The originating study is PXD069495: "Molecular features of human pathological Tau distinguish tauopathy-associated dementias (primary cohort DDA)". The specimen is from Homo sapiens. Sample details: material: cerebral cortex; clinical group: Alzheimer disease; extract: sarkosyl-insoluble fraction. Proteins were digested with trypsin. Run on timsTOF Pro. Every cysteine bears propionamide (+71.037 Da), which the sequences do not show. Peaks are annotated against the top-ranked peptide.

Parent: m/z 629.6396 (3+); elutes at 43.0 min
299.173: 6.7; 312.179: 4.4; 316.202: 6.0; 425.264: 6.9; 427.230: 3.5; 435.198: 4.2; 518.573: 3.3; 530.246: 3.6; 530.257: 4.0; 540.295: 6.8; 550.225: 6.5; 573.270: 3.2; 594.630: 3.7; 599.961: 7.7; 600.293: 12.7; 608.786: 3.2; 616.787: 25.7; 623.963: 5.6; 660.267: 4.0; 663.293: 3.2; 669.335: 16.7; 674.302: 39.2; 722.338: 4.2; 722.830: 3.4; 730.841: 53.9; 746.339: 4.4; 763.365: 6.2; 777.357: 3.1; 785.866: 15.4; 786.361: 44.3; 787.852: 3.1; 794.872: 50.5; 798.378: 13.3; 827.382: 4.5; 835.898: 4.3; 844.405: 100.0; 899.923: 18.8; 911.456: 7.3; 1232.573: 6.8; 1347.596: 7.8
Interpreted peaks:
312.179,y2
425.264,y3
540.295,y4
669.335,y5
798.378,y6
911.456,y7
573.270,y9(2+)
1232.573,y10
616.787,y10(2+)
730.841,y12(2+)
794.872,y13(2+)
530.246,y13(3+)
844.405,y14(2+)
299.173,b3
427.230,b4
1347.596,b12
674.302,b12(2+)
722.338,y12-17(2+)
785.866,y13-18(2+)
786.361,y13-17(2+)
835.898,y14-17(2+)
899.923,y15-17(2+)
722.830,b13-18(2+)
623.963,prec-17(3+)
435.198,internal SD(-18.01)HL
Best hit: AQVQLDSD(-18.01)HLEEDIHR, probability 80% / AQVQLDS(-18.01)DHLEEDIHR, probability 5%
Protein match: Neurofilament medium polypeptide (NEFM, P07197)
Taxon: Homo sapiens
Observed mass: 1885.897 Da